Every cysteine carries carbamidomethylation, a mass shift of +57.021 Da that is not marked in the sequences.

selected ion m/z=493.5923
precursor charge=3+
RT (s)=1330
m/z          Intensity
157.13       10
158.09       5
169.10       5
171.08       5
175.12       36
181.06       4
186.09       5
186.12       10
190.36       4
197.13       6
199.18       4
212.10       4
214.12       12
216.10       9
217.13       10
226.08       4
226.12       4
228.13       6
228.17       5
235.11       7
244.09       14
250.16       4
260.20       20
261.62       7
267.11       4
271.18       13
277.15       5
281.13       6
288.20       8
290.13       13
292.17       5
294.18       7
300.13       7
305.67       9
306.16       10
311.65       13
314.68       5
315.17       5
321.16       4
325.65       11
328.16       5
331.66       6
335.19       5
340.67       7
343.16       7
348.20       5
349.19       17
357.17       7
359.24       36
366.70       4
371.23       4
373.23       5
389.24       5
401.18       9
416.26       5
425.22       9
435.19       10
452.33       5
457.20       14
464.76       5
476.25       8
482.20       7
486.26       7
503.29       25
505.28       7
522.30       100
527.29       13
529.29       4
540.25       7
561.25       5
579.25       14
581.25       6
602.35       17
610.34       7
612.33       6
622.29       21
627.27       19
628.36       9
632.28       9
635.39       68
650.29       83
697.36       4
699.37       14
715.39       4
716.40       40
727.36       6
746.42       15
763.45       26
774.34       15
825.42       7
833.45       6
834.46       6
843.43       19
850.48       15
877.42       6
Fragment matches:
mz,ion
169.10,b2
216.10,int SGA
260.20,y2
261.62,b5++
281.13,b6-H2O++
290.13,b6++
306.16,b3
325.65,b7++
328.16,int NVN
343.16,int VNE
357.17,int NEI
371.23,y3-H2O
389.24,y3
435.19,b4
457.20,int NVNE
486.26,y4-NH3
503.29,y4
561.25,b6-H2O
579.25,b6
602.35,y5
622.29,a7
632.28,b7-H2O
650.29,b7
699.37,y6-NH3
716.40,y6
877.42,b9
Suggested sequence: PAHESGAINVNEIK
Conf.: 99%
Formula: C63H103N19O22 | Mass error: +1.7 ppm | Bond coverage: 11 of 13 | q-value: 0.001

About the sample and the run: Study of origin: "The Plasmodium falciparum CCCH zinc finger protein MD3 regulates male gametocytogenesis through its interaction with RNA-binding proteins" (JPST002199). Experimental condition: organism: Plasmodium falciparum. Peptides were generated by digestion with trypsin. Fragmentation: HCD.